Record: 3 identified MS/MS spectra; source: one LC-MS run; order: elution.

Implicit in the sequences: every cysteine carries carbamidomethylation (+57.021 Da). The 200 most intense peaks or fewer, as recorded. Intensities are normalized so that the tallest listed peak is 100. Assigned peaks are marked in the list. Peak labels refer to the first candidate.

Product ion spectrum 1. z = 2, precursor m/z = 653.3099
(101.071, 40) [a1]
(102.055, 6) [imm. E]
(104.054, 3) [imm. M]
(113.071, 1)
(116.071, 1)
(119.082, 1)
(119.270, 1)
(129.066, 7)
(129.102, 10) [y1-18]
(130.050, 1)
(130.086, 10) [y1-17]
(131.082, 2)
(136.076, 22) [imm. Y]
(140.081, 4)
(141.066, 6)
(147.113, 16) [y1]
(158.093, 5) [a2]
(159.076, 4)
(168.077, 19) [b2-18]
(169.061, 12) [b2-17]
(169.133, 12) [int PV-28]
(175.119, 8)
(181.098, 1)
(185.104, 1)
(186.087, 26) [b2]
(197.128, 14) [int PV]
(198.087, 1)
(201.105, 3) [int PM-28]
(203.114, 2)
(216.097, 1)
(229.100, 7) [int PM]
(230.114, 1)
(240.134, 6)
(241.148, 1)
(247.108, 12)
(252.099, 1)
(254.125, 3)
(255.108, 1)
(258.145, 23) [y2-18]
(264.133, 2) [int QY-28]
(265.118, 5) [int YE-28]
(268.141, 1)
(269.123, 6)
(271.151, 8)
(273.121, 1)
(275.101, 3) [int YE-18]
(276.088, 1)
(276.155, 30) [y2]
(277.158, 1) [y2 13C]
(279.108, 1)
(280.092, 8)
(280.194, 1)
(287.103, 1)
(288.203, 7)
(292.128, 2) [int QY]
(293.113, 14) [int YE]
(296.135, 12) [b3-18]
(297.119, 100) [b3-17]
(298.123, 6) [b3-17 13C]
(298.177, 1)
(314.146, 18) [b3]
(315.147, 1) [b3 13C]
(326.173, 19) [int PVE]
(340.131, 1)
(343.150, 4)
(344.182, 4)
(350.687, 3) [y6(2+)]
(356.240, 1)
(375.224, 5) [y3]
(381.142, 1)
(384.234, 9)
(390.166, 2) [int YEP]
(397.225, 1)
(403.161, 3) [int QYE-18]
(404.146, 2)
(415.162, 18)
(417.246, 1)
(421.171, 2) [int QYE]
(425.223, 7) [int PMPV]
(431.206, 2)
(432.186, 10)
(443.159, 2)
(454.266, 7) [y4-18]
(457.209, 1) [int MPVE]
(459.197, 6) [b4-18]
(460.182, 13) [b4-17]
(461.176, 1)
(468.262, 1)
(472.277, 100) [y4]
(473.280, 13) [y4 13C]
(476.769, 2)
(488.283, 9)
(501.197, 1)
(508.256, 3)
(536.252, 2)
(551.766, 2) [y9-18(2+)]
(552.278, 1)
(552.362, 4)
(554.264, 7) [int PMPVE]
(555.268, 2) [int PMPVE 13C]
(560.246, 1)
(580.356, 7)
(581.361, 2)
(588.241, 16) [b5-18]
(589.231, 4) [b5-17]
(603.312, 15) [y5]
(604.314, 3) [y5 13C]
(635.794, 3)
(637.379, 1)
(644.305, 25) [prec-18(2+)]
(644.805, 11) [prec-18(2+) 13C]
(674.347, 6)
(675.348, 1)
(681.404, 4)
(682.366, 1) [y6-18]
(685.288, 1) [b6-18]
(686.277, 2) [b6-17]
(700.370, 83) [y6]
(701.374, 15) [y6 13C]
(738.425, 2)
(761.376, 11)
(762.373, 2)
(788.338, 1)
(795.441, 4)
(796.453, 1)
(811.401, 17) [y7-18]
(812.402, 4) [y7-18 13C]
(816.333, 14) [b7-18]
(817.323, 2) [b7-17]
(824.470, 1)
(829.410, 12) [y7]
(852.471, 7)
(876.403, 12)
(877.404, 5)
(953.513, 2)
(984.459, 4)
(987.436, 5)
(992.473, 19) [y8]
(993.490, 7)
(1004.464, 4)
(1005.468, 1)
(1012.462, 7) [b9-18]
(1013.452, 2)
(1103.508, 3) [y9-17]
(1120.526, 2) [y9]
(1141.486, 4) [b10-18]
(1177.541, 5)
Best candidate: QGQYEPMPVEK (confidence 99%)

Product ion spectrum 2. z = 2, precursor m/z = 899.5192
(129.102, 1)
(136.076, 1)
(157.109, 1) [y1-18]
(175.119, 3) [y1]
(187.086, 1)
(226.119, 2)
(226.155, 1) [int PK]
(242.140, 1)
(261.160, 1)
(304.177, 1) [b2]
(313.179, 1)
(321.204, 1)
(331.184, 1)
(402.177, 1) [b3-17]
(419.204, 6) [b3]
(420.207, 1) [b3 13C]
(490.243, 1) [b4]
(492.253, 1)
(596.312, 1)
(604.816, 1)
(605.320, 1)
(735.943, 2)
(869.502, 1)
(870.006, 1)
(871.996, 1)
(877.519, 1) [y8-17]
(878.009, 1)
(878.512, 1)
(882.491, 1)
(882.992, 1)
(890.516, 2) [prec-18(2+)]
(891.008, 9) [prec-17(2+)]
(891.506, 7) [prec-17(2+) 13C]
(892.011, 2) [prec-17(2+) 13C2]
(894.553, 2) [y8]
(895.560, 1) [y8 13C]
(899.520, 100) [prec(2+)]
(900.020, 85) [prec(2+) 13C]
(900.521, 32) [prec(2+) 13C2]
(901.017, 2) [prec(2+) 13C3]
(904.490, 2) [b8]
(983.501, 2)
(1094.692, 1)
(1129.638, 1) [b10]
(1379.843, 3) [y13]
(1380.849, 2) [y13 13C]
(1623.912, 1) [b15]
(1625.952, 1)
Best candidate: RFDALTSLPKPIQGVR (confidence 90%)

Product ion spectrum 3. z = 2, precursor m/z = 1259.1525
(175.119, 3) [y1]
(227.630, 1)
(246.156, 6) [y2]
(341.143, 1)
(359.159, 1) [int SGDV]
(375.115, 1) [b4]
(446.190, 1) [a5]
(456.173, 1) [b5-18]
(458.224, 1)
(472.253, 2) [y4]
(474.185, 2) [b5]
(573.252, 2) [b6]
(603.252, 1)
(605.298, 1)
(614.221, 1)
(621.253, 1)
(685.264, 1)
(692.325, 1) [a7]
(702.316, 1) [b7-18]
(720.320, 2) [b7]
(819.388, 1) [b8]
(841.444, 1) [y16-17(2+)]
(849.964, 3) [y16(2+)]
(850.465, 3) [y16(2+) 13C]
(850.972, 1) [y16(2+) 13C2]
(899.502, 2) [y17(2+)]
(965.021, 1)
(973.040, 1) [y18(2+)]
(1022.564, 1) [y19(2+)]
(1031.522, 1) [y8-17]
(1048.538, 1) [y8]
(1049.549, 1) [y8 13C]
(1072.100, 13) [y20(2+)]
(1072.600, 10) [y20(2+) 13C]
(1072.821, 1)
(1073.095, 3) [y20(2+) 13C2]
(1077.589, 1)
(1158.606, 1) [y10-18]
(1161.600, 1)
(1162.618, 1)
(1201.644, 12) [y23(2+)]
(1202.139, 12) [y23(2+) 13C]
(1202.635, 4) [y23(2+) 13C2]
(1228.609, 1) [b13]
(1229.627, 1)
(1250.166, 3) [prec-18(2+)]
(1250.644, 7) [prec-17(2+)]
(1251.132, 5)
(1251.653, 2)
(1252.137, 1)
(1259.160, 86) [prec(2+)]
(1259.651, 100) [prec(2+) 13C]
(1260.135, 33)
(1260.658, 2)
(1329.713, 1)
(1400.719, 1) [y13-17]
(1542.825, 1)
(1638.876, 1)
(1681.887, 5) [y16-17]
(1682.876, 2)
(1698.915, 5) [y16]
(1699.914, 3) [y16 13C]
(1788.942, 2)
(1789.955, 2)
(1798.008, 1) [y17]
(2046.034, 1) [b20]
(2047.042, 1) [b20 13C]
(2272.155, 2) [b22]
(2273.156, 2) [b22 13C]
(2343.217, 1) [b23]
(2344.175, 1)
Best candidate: DSGDVVFVPALAGLGAPHWRPEAR (confidence 90%)

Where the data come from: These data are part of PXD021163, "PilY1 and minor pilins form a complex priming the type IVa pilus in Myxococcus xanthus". The biological material was derived from Myxococcus xanthus DK 1622. Sample conditions: strain: DK1622 derivative. The peptides come from proteins digested with trypsin. Instrument for these spectra: Q Exactive.